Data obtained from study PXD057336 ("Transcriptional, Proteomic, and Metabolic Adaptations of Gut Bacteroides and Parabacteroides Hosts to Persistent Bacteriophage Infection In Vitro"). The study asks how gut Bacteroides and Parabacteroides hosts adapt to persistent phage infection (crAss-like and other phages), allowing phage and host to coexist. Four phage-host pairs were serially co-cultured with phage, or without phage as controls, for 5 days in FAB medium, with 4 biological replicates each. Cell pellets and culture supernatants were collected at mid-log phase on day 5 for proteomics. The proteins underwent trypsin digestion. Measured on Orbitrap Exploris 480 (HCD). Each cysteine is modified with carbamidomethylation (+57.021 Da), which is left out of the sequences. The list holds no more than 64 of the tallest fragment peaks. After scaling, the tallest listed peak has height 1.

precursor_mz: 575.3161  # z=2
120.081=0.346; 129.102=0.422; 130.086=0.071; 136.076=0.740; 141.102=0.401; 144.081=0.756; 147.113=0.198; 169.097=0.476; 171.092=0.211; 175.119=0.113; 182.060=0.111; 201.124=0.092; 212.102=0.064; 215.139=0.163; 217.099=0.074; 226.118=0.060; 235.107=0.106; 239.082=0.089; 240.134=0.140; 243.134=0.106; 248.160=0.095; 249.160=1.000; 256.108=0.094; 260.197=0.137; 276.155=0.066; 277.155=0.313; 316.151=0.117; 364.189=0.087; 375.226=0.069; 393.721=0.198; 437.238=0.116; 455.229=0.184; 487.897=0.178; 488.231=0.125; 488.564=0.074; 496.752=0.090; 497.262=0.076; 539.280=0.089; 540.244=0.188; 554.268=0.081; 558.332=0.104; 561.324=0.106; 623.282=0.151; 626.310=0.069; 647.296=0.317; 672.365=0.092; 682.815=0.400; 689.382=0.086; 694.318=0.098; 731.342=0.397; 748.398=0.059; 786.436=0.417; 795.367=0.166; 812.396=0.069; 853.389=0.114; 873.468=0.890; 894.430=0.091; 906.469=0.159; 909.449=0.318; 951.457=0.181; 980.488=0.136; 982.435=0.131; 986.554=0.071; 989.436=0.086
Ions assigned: 147.113: y1; 248.160: y2; 561.324: y5; 689.382: y6; 786.436: y7; 393.721: y7++; 873.468: y8; 437.238: y8++; 986.554: y9; 277.155: b2; 364.189: b3; 129.102: y1-H2O; 130.086: y1-NH3; 249.160: a2; 539.280: int PQALE; 136.076: imm Y
First choice: YISPQALETK
Posterior probability: 90%
Chemical formula: C52H84N12O17
Precursor mass error: +8.6 ppm
Explained intensity: 38%
Backbone bonds with an ion: 7 of 9
Neutral mass: 1148.618 Da
Residues whose order the peaks leave open: A6-E8
Likely co-fragmented peptide: APAPNFTATMK, 2+, precursor 574.79. Ions: 169.097: b2; 240.134: b3; 812.396: y7; 909.449: y8; 980.488: y9